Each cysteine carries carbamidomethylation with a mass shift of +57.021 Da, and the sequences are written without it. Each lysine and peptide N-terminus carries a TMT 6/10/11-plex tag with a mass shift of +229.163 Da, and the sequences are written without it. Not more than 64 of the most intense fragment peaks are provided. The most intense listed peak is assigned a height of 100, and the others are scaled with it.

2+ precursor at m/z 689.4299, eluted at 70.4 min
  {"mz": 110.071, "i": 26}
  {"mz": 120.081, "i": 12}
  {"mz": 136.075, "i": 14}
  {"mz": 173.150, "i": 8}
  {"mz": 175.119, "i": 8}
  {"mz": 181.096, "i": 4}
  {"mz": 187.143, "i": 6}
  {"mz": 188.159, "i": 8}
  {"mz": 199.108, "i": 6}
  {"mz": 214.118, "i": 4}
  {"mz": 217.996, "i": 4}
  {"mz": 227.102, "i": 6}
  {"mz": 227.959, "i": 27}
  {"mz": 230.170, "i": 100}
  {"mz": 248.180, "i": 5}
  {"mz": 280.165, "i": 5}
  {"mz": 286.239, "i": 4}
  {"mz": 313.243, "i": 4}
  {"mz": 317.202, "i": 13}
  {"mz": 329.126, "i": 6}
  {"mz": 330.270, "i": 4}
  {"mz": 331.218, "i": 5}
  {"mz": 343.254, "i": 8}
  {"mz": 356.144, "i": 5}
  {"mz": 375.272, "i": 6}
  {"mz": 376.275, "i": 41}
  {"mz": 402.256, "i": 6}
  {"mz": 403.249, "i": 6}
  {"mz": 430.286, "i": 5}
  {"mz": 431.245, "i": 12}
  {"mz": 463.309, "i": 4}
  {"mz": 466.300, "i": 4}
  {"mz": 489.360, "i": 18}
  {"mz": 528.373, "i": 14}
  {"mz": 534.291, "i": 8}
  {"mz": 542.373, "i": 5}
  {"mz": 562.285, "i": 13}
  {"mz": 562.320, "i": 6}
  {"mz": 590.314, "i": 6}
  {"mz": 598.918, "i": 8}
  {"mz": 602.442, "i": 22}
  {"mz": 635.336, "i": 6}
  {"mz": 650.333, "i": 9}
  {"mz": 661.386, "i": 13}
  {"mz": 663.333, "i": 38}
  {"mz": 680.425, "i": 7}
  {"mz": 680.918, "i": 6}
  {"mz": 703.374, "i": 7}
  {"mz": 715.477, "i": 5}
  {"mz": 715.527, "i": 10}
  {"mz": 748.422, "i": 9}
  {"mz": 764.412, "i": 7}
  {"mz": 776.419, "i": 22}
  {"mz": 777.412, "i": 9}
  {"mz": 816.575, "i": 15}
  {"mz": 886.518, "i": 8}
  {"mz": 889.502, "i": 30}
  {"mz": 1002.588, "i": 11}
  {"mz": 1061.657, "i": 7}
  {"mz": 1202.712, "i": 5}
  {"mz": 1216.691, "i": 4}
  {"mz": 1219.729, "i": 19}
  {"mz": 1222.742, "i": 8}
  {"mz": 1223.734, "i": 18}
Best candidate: SNMTILLK
Confidence: 99%
Chemical formula: C56[13C]8H114N12[15N]2O16S; Calculated mass: 1376.8467 Da; Precursor mass error: -1.1 ppm; Explained intensity: 53%; Bonds covered: 7 of 7; Order not fixed by the main ion series: none
Peak annotations:
376.275 y1 +K
489.360 y2 +L
602.442 y3 +L
715.527 y4 +I
816.575 y5 +T
1061.657 y7 +NM
317.202 b1 +S
431.245 b2 +N
562.285 b3 +M
663.333 b4 +T
776.419 b5 +I
889.502 b6 +L
1002.588 b7 +L
403.249 a2
534.291 a3
635.336 a4
748.422 a5
680.425 precursor-H2O 2+
680.918 precursor-NH3 2+
230.170 cleaved tag

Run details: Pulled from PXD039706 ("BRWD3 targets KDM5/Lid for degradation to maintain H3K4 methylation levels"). Source species: Drosophila melanogaster. Experimental condition: material: embryos; time: 18-24 h after egg laying; extract: anti-HA immunoprecipitation; mixed conditions: BRWD3-HA IP and Oregon-R control IP, 3 replicates each. The proteins underwent trypsin digestion. Fragmentation was carried out by HCD, with Orbitrap Fusion as the instrument.